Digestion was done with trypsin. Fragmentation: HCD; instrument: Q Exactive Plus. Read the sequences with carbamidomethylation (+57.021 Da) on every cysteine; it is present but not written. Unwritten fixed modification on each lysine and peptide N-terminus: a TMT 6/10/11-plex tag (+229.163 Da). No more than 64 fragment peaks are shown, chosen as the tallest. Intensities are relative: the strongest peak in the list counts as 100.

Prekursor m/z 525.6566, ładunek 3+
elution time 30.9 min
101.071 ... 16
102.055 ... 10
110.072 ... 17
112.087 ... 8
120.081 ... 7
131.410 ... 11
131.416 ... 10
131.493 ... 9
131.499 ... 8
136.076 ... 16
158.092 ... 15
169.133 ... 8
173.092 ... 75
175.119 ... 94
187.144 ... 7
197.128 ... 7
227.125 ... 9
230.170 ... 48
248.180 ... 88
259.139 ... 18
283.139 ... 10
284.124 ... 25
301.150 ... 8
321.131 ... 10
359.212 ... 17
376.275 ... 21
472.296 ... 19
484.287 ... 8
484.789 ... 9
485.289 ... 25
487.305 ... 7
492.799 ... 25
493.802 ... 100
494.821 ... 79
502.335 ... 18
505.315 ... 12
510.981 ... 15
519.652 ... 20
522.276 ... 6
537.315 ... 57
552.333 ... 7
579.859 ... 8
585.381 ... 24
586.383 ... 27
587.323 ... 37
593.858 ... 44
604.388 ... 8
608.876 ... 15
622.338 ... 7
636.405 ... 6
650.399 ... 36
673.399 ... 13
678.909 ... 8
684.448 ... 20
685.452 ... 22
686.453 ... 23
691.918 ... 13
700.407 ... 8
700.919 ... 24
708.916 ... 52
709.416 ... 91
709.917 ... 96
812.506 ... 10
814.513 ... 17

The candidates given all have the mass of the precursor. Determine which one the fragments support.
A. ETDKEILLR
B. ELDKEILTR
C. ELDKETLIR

Answer: B

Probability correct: 99%
Peak assignments:
102.055  Imm-E
112.087  Imm-R-NH3
158.092  y(1)-NH3
175.119  y(1)
230.170  tag ion
259.139  y(2)-NH3
359.212  b(1)
472.296  b(2)
494.821  y(6)++
502.335  y(4)
519.652  prec-H2O+++
537.315  b(5)++
552.333  y(7)++
587.323  b(3)
593.858  b(6)++
608.876  y(8)++
650.399  b(7)++
691.918  b(8)-H2O++
700.919  b(8)++